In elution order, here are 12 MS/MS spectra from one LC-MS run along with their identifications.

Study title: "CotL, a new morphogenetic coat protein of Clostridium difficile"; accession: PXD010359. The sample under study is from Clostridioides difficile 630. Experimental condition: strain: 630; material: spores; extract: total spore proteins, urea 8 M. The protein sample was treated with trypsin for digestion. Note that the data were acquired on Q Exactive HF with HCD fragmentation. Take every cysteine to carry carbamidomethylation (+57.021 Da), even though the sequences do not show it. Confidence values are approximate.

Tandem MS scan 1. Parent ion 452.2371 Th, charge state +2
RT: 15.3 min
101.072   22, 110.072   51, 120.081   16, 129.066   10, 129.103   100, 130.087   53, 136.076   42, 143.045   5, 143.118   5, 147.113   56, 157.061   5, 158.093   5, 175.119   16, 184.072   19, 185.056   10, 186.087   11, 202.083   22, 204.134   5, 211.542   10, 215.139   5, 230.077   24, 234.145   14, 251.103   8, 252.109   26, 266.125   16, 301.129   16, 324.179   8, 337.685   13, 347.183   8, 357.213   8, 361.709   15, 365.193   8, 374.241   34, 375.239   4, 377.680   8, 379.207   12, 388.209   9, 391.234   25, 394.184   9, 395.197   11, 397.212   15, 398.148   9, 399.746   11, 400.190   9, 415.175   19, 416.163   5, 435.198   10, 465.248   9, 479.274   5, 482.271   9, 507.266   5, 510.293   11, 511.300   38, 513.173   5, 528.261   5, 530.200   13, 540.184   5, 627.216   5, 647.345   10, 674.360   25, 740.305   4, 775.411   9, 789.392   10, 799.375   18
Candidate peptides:
  GAGAHIYSK [firm]
Modifications: none | Molecular formula: C40H62N12O12 | Theoretical neutral mass: 902.4610 Da | Matched intensity: 47% | Observed mass: 902.460 Da | Residues whose order the peaks leave open: G1-A2
What each peak is:
147.113  y1 +K
234.145  y2 +S
397.212  y3 +Y
510.293  y4 +I
647.345  y5 +H
324.179  y5 2+
775.411  y7 +GA
388.209  y7 2+
129.066  b2 +GA
186.087  b3 +G
394.184  b5 +AH
507.266  b6 +I
129.103  y1-H2O
130.087  y1-NH3
379.207  y7-H2O 2+
101.072  a2
158.093  a3
479.274  a6
266.125  internal-GAH
110.072  immonium H
136.076  immonium Y

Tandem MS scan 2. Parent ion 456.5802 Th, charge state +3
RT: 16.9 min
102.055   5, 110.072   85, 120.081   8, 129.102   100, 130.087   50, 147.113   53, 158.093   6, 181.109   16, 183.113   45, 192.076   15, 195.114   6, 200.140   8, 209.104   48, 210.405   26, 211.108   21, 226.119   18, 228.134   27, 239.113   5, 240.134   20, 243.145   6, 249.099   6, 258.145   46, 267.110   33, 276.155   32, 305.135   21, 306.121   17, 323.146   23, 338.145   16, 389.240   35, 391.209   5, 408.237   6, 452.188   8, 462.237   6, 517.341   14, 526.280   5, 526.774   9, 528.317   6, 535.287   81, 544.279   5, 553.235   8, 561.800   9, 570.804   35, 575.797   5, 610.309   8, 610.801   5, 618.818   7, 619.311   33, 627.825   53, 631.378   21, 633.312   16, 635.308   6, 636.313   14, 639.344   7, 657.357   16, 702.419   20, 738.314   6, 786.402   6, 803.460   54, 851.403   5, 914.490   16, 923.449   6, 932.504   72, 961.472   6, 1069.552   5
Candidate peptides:
  LNAHETANKLEK [firm]
Modifications: none | Molecular formula: C58H98N18O20 | Theoretical neutral mass: 1366.7205 Da | Matched intensity: 77% | Observed mass: 1366.719 Da | Residues whose order the peaks leave open: none
What each peak is:
147.113  y1 +K
276.155  y2 +E
389.240  y3 +L
517.341  y4 +K
631.378  y5 +N
702.419  y6 +A
803.460  y7 +T
932.504  y8 +E
1069.552  y9 +H
535.287  y9 2+
570.804  y10 2+ +A
627.825  y11 2+ +N
228.134  b2 +LN
851.403  b8
129.102  y1-H2O
130.087  y1-NH3
258.145  y2-H2O
914.490  y8-H2O
526.280  y9-H2O 2+
526.774  y9-NH3 2+
561.800  y10-H2O 2+
618.818  y11-H2O 2+
619.311  y11-NH3 2+
211.108  b2-NH3
200.140  a2
181.109  internal-AH-CO
209.104  internal-AH
239.113  internal-HE-CO
243.145  internal-NK
249.099  internal-HE-H2O
267.110  internal-HE
323.146  internal-NAH
338.145  internal-AHE
452.188  internal-NAHE
102.055  immonium E
110.072  immonium H

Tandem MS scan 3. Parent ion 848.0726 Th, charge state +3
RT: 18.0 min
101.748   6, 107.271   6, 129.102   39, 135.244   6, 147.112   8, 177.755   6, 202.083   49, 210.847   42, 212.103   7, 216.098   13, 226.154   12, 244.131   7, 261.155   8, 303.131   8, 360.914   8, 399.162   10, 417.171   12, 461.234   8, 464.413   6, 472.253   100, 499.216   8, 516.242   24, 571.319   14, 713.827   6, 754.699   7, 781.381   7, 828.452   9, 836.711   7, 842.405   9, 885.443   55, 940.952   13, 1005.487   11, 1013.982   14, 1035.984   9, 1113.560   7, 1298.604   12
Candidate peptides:
  SNTNVEQPKEENNTEKEVPNNK [good]
Modifications: none | Molecular formula: C103H168N32O43 | Theoretical neutral mass: 2541.1943 Da | Matched intensity: 77% | Observed mass: 2541.196 Da | Residues whose order the peaks leave open: S1-N2, E6-Q7, P8-E15, K16-E17, P19-N20
What each peak is:
147.112  y1 +K
261.155  y2 +N
472.253  y4 +PN
571.319  y5 +V
828.452  y7 +KE
885.443  y15 2+
1013.982  y17 2+ +EQ
202.083  b2 +SN
303.131  b3 +T
417.171  b4 +N
516.242  b5 +V
1035.984  b18 2+
129.102  y1-H2O
244.131  y2-NH3
940.952  y16-NH3 2+
1005.487  y17-NH3 2+
399.162  b4-H2O
499.216  b5-NH3
842.405  precursor-NH3 3+
212.103  internal-PN
216.098  internal-NT
226.154  internal-PK

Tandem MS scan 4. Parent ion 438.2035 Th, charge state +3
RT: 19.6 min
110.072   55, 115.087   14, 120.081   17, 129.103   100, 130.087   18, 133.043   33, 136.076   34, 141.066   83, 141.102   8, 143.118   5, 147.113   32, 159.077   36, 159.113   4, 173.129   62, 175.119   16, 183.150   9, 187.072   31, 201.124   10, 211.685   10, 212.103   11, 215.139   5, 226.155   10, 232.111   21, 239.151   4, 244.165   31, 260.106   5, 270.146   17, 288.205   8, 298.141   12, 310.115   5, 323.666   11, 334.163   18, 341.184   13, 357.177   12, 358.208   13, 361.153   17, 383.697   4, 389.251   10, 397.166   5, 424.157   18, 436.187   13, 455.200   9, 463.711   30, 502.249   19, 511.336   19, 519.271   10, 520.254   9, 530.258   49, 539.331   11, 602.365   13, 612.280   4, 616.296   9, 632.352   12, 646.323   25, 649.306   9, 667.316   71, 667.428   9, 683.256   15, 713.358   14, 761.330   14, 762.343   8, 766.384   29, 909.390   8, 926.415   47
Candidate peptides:
  ADSICVHGDNPK [firm]
Modifications: only the fixed ones | Molecular formula: C53H85N17O20S | Theoretical neutral mass: 1311.5877 Da | Matched intensity: 63% | Observed mass: 1311.589 Da | Residues whose order the peaks leave open: A1-D2, G8-D9
What each peak is:
147.113  y1 +K
244.165  y2 +P
358.208  y3 +N
530.258  y5 +GD
667.316  y6 +H
334.163  y6 2+
766.384  y7 +V
383.697  y7 2+
926.415  y8 +C
463.711  y8 2+
520.254  y9 2+ +I
187.072  b2 +AD
129.103  y1-H2O
130.087  y1-NH3
226.155  y2-H2O
341.184  y3-NH3
649.306  y6-H2O
909.390  y8-NH3
455.200  y8-NH3 2+
612.280  y11-H2O 2+
159.077  a2
173.129  internal-SI-CO
201.124  internal-SI
212.103  internal-NP
232.111  internal-CV-CO
260.106  internal-CV
310.115  internal-HGD
361.153  internal-SIC
397.166  internal-CVH
424.157  internal-HGDN
110.072  immonium H
133.043  immonium C(cam)
Probable second peptide in the scan: VRPSVKPICEK (3+, m/z 438.25): y3 436.187, b5 539.331, y5 646.323, b6 667.428

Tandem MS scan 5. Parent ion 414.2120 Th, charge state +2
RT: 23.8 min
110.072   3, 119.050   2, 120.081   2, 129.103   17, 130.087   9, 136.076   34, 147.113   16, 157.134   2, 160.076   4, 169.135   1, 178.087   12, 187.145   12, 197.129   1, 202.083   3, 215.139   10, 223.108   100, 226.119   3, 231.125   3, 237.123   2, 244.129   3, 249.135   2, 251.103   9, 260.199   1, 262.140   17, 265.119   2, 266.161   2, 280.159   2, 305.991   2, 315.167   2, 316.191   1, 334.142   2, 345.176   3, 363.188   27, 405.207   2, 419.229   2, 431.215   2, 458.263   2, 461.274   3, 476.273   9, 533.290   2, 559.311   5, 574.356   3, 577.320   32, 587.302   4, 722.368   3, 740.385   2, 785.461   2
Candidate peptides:
  SYTLTDK [firm]
Modifications: none | Molecular formula: C36H58N8O14 | Theoretical neutral mass: 826.4072 Da | Matched intensity: 84% | Observed mass: 826.409 Da | Residues whose order the peaks leave open: none
What each peak is:
147.113  y1 +K
262.140  y2 +D
363.188  y3 +T
476.273  y4 +L
577.320  y5 +T
740.385  y6 +Y
251.103  b2 +SY
129.103  y1-H2O
130.087  y1-NH3
244.129  y2-H2O
345.176  y3-H2O
458.263  y4-H2O
559.311  y5-H2O
280.159  y5-H2O 2+
722.368  y6-H2O
334.142  b3-H2O
223.108  a2
405.207  precursor-H2O 2+
187.145  internal-TL-CO
197.129  internal-TL-H2O
215.139  internal-TL
237.123  internal-YT-CO
265.119  internal-YT
431.215  internal-TLTD
136.076  immonium Y

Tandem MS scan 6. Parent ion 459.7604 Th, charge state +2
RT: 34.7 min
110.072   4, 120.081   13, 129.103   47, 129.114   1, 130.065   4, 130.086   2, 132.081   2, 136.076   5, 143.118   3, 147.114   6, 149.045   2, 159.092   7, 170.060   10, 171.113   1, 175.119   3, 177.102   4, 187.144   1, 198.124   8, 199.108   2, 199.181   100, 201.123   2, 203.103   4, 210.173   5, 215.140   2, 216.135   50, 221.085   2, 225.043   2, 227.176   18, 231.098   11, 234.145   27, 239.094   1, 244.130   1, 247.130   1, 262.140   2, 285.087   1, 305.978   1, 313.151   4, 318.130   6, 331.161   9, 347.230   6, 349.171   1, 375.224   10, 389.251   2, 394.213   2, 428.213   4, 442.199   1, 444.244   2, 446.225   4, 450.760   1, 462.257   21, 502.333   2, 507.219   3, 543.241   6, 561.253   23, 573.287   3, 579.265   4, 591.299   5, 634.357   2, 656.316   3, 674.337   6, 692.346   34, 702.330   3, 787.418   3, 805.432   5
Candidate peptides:
  LITESKDI [firm]
Modifications: none | Molecular formula: C40H71N9O15 | Theoretical neutral mass: 917.5070 Da | Matched intensity: 44% | Observed mass: 917.506 Da | Residues whose order the peaks leave open: none
What each peak is:
247.130  y2 +DI
375.224  y3 +K
462.257  y4 +S
591.299  y5 +E
692.346  y6 +T
805.432  y7 +I
227.176  b2 +LI
787.418  b7
394.213  b7 2+
444.244  y4-H2O
573.287  y5-H2O
674.337  y6-H2O
199.181  a2
450.760  precursor-H2O 2+
313.151  internal-SKD-H2O
318.130  internal-TES
331.161  internal-SKD
446.225  internal-TESK

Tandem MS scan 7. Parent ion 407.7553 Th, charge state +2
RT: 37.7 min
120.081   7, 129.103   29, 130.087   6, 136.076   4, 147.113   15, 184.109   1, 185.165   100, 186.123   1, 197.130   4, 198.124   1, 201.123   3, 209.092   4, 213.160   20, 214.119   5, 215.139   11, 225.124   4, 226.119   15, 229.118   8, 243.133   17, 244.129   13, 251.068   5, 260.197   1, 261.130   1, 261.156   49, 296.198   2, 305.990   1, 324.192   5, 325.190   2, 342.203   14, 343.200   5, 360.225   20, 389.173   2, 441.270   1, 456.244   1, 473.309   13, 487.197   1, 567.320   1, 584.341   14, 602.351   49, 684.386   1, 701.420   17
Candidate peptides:
  LVELVNK [firm]
Modifications: none | Molecular formula: C37H67N9O11 | Theoretical neutral mass: 813.4960 Da | Matched intensity: 89% | Observed mass: 813.496 Da | Residues whose order the peaks leave open: none
What each peak is:
147.113  y1 +K
261.156  y2 +N
360.225  y3 +V
473.309  y4 +L
602.351  y5 +E
701.420  y6 +V
213.160  b2 +LV
342.203  b3 +E
129.103  y1-H2O
130.087  y1-NH3
244.129  y2-NH3
343.200  y3-NH3
584.341  y5-H2O
684.386  y6-NH3
324.192  b3-H2O
185.165  a2
186.123  internal-VN-CO
201.123  internal-VE-CO
214.119  internal-VN
215.139  internal-EL-CO
225.124  internal-EL-H2O
229.118  internal-VE
243.133  internal-EL
441.270  internal-VELV
456.244  internal-ELVN

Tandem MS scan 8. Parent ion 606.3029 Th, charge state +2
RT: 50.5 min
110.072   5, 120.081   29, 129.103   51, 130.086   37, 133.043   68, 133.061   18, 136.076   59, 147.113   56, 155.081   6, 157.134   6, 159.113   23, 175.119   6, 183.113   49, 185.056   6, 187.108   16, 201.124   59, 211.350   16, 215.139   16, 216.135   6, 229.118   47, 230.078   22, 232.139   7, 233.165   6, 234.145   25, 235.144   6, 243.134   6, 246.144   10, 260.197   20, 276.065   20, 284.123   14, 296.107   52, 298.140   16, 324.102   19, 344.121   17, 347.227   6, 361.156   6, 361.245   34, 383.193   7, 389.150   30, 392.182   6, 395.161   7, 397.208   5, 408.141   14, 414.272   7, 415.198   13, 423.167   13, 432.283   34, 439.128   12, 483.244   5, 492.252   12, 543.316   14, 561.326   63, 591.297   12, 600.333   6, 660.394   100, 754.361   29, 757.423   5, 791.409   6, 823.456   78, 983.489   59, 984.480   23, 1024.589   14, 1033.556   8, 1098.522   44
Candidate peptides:
  LDCYVEATLK [firm]
Modifications: only the fixed ones | Molecular formula: C53H86N12O18S | Theoretical neutral mass: 1210.5904 Da | Matched intensity: 68% | Observed mass: 1210.591 Da | Residues whose order the peaks leave open: none
What each peak is:
147.113  y1 +K
260.197  y2 +L
361.245  y3 +T
432.283  y4 +A
561.326  y5 +E
660.394  y6 +V
823.456  y7 +Y
983.489  y8 +C
492.252  y8 2+
1098.522  y9 +D
229.118  b2 +LD
389.150  b3 +C
129.103  y1-H2O
130.086  y1-NH3
414.272  y4-H2O
543.316  y5-H2O
483.244  y8-H2O 2+
201.124  a2
361.156  a3
215.139  internal-TL
276.065  internal-DC
296.107  internal-CY-CO
324.102  internal-CY
392.182  internal-YVE
439.128  internal-DCY
133.043  immonium C(cam)
136.076  immonium Y

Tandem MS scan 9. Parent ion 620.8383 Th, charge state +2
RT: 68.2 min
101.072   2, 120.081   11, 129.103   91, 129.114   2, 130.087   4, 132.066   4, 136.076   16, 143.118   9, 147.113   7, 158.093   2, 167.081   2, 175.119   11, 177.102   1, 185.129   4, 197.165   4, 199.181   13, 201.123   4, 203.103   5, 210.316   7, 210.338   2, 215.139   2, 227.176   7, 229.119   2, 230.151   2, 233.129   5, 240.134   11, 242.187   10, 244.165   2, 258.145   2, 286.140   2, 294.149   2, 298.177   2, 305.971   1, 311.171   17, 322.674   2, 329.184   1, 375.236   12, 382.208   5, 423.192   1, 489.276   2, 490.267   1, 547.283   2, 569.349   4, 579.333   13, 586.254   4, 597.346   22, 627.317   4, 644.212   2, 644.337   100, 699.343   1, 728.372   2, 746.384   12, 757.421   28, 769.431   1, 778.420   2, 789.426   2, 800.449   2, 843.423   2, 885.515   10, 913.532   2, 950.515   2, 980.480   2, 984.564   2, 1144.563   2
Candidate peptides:
  [Gln->pyro-Glu]-QMIKLPGDTVR [firm]
Modifications: cyclisation to pyroglutamate on the N-terminus | Molecular formula: C54H93N15O16S | Theoretical neutral mass: 1239.6645 Da | Matched intensity: 44% | Observed mass: 1239.662 Da | Residues whose order the peaks leave open: Q1-I3, T9-V10
What each peak is:
175.119  y1 +R
375.236  y3 +TV
490.267  y4 +D
547.283  y5 +G
644.337  y6 +P
322.674  y6 2+
757.421  y7 +L
885.515  y8 +K
597.346  b5
158.093  y1-NH3
627.317  y6-NH3
579.333  b5-H2O
569.349  a5
201.123  internal-TV
242.187  internal-IK
101.072  immonium Q
129.114  immonium R

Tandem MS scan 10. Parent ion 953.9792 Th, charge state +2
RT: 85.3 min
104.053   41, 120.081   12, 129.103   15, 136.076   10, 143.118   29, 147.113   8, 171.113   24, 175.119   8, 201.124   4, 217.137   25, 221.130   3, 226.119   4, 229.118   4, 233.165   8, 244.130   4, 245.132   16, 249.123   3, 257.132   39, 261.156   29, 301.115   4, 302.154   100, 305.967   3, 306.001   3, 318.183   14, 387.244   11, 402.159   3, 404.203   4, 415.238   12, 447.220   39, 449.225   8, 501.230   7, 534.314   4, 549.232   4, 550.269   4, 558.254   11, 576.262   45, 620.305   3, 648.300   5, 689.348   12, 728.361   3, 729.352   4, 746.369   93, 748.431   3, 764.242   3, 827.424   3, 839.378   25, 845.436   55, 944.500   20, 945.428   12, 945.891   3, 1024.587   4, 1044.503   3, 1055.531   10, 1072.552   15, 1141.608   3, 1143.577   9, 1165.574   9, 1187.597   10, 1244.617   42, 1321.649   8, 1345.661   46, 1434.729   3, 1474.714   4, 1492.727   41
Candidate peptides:
  GIMIFTGDQVVGIEGENK [firm]
Modifications: none | Molecular formula: C83H135N21O28S | Theoretical neutral mass: 1905.9506 Da | Matched intensity: 77% | Observed mass: 1905.944 Da | Residues whose order the peaks leave open: G1-I2, D8-Q9, G15-E16
What each peak is:
147.113  y1 +K
261.156  y2 +N
447.220  y4 +GE
576.262  y5 +E
689.348  y6 +I
746.369  y7 +G
845.436  y8 +V
944.500  y9 +V
1187.597  y11 +DQ
1244.617  y12 +G
1345.661  y13 +T
1492.727  y14 +F
171.113  b2 +GI
302.154  b3 +M
415.238  b4 +I
129.103  y1-H2O
244.130  y2-NH3
558.254  y5-H2O
728.361  y7-H2O
827.424  y8-H2O
1055.531  y10-NH3
1474.714  y14-H2O
1143.577  b11-H2O
143.118  a2
387.244  a4
217.137  internal-IM-CO
221.130  internal-FT-CO
245.132  internal-IM
249.123  internal-FT
301.115  internal-GDQ
402.159  internal-TGDQ
104.053  immonium M
120.081  immonium F

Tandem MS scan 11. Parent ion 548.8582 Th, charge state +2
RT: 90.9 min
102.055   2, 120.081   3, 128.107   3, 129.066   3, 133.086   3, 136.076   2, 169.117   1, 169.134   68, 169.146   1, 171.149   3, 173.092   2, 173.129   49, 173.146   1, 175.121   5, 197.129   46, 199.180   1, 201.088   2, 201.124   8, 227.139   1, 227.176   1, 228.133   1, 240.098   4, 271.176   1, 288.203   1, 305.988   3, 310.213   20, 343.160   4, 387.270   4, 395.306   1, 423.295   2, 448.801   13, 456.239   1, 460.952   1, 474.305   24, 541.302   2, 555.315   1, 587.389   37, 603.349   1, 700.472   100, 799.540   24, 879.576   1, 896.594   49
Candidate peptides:
  SIPVLISVLR [firm]
Modifications: none | Molecular formula: C51H93N13O13 | Theoretical neutral mass: 1095.7016 Da | Matched intensity: 91% | Observed mass: 1095.702 Da | Residues whose order the peaks leave open: S1-I2
What each peak is:
175.121  y1 +R
288.203  y2 +L
387.270  y3 +V
474.305  y4 +S
587.389  y5 +I
700.472  y6 +L
799.540  y7 +V
896.594  y8 +P
448.801  y8 2+
201.124  b2 +SI
271.176  y2-NH3
173.129  a2
169.134  internal-PV-CO
197.129  internal-PV
199.180  internal-LI-CO
227.176  internal-LI
310.213  internal-IPV
423.295  internal-IPVL

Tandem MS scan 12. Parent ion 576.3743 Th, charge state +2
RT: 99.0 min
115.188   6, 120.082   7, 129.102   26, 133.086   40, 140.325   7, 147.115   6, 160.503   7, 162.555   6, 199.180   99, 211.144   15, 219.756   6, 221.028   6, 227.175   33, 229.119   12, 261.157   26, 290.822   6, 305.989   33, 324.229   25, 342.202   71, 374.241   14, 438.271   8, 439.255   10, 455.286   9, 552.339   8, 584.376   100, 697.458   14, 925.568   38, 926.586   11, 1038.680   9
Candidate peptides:
  ILDLLPLLNK [firm]
Modifications: none | Molecular formula: C55H98N12O14 | Theoretical neutral mass: 1150.7325 Da | Matched intensity: 77% | Observed mass: 1150.734 Da | Residues whose order the peaks leave open: P6-L7
What each peak is:
147.115  y1 +K
261.157  y2 +N
374.241  y3 +L
584.376  y5 +PL
697.458  y6 +L
925.568  y8 +DL
227.175  b2 +IL
342.202  b3 +D
455.286  b4 +L
129.102  y1-H2O
199.180  a2
211.144  internal-LP
229.119  internal-LD
324.229  internal-LLP
438.271  internal-PLLN
439.255  internal-DLLP